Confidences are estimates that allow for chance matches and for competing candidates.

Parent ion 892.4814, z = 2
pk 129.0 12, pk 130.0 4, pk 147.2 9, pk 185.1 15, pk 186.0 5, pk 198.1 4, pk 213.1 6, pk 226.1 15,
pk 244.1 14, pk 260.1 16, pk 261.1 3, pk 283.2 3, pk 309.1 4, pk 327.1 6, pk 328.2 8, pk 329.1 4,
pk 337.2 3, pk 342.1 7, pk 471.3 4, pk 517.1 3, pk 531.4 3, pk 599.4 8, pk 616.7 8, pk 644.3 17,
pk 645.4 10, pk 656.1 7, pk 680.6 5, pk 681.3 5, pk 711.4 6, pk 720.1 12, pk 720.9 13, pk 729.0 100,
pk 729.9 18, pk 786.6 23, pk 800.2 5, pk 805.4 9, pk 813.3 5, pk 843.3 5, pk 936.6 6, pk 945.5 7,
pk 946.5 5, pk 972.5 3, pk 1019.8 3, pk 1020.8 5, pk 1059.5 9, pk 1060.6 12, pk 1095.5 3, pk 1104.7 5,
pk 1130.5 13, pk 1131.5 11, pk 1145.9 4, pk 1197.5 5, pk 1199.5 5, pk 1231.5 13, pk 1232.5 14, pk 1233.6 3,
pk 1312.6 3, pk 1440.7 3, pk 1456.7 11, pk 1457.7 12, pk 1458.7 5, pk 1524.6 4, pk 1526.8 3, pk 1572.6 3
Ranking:
#1 VIDPQTANSVDLRDIK (prob. 0.99)
Modified residues: none; Precursor mass error: +0.4 ppm; Share of listed intensity explained: 53%; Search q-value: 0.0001; Order not fixed by the main ion series: V1-I2, P4-Q5, S9-D11, R13-D14
Explained peaks: 129.0 -> y1-H2O, 147.2 -> y1, 185.1 -> a2, 213.1 -> b2, 260.1 -> y2, 328.2 -> b3, 531.4 -> y4, 644.3 -> y5, 720.1 -> y13-H2O 2+, 729.0 -> y13 2+, 786.6 -> y14 2+, 945.5 -> y8, 946.5 -> y8 iso1, 1059.5 -> y9, 1130.5 -> y10, 1131.5 -> y10 iso1, 1231.5 -> y11, 1456.7 -> y13, 1457.7 -> y13 iso1, 1524.6 -> b14

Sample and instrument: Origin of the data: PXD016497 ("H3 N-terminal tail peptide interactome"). The material is from Xenopus laevis. Experimental condition: material: egg extract; extract: biotinylated H3.3 N-terminal tail peptide pull-down, streptavidin beads. The digest was prepared with trypsin. Instrument: Orbitrap Fusion; fragmentation: HCD. Fragments were measured at unit resolution, so match them within 0.5 m/z.